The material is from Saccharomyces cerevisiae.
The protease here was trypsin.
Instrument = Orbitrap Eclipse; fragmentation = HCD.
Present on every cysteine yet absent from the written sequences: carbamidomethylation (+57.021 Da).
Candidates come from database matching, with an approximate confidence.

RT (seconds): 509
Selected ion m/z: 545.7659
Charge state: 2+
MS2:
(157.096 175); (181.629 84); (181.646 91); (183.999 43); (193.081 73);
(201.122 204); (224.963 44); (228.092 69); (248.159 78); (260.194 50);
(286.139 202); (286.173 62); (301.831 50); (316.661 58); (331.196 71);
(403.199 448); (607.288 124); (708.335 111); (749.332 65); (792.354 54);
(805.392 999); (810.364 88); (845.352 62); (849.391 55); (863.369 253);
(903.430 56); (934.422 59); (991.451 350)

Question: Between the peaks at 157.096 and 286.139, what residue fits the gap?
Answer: For a gap of 129.043, the match is glutamate (E), with residue mass 129.043.

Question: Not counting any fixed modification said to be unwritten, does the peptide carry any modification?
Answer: No.

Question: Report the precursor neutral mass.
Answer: Computed: 1089.517 Da. Method: (m/z − 1.00728) × 2.

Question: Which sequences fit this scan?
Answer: VGEPTTEETK
Reliability: confident, 99%
Also possible: none found

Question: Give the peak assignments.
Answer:
248.159,y2
607.288,y5
708.335,y6
805.392,y7
403.199,y7(2+)
934.422,y8
991.451,y9
157.096,b2
286.139,b3

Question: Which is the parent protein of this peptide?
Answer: Peroxisomal membrane protein PEX30 (PEX30, Q06169), residues 457 to 466.